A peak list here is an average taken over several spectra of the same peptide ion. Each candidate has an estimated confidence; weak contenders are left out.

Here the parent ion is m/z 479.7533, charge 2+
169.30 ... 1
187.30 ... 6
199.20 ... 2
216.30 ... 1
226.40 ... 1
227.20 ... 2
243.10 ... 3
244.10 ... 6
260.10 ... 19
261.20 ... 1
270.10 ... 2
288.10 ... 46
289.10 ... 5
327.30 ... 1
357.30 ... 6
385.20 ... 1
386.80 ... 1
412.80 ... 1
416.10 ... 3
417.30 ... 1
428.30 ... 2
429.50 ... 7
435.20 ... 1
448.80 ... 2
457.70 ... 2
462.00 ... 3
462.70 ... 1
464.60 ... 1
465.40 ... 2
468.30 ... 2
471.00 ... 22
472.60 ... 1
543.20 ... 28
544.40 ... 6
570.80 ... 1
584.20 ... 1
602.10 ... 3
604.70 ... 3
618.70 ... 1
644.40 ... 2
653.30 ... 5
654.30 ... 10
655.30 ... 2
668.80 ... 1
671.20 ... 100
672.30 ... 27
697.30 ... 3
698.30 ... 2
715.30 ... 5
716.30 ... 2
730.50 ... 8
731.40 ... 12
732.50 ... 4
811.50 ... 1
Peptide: TWQGELPK (0.99)
PTMs: none; Chemical formula: C44H67N11O13; Bond coverage: 4 of 7; From protein: Arginine N-succinyltransferase (astA, P0AE37); Organism: Escherichia coli; Stretches of unproven order: T1-W2, G4-E5, P7-K8
Ions assigned: 671.20 -> y6, 288.10 -> b2, 543.20 -> y5, 672.30 -> y6 M+1, 471.00 -> precursor-H2O^2+, 260.10 -> a2, 654.30 -> y6-NH3, 357.30 -> y3, 244.10 -> y2, 653.30 -> y6-H2O, 715.30 -> b6, 416.10 -> b3, 697.30 -> b6-H2O, 602.10 -> b5, 655.30 -> y6-NH3 M+1, 270.10 -> b2-H2O, 716.30 -> b6 M+1, 417.30 -> b3 M+1

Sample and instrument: The biological material was derived from Escherichia coli. Precursor fragmentation: CID. Fragments were measured at unit resolution, so match them within 0.5 m/z.